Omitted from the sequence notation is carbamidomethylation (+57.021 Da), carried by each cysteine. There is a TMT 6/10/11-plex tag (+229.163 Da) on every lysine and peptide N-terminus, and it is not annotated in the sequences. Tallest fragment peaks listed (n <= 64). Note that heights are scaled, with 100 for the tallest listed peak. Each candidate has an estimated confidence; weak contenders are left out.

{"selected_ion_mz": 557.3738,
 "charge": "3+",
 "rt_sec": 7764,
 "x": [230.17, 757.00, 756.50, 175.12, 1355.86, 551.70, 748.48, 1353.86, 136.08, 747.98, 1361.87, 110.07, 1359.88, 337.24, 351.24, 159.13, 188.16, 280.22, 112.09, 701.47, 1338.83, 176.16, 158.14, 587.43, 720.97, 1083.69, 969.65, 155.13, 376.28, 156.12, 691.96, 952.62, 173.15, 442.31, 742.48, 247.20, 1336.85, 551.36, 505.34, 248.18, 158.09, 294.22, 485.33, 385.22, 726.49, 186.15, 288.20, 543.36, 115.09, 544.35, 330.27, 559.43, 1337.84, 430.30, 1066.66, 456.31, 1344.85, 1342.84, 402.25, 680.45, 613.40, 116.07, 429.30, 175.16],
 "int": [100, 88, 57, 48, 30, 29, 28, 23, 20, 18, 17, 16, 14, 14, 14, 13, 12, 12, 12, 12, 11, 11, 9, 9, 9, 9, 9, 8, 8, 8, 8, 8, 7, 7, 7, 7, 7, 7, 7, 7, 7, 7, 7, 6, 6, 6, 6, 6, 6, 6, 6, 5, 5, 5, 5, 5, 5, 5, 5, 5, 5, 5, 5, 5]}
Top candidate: KNPLKNLR (confidence 0.99)
Mods: only the fixed ones | Monoisotopic mass: 1669.0971 Da | Precursor error: +1.5 ppm | Explained intensity: 36% | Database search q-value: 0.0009 | From protein: Large ribosomal subunit protein uL4 (Rpl4, Q9D8E6) | Location: 316-323
Peak identities: immonium R-NH3 = 112.09 | y1-NH3 = 158.09 | y1 = 175.12 | whole tag = 230.17 | y2 = 288.20 | b1^2 = 294.22 | b2^2 = 351.24 | y3-NH3 = 385.22 | y3 = 402.25 | b4^2 = 456.31 | y6^2 = 485.33 | prec-NH3^3 = 551.70 | a1 = 559.43 | b1 = 587.43 | b6^2 = 691.96 | b2 = 701.47 | y4-NH3 = 742.48 | y6-NH3 = 952.62 | y6 = 969.65 | y7-NH3 = 1066.66 | y7 = 1083.69

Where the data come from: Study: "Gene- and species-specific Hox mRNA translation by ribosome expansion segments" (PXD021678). In terms of species, the sample is from Mus musculus. The study asks how a stem-loop in the 5' UTR of mouse Hoxa9 mRNA recruits ribosomes through rRNA expansion segment ES9S. RNA-protein complexes were pulled down with 4xS1m-aptamer fusion RNAs (Hoxa9 elements P3 and P4 in C3H/10T1/2 cell lysate; Hoxa9 IRES180 and an unrelated viral IRES in E11.5 embryo lysate) against an aptamer-only control, and quantified by TMT 6plex. Experimental condition: strain: C3H/10T1/2; material: cell lysate; extract: 4xS1m aptamer RNA pulldown, RNase A eluate. Enzymatic digestion was performed using trypsin. The peptide ions were fragmented by HCD; the mass spectrometer was LTQ Orbitrap Elite.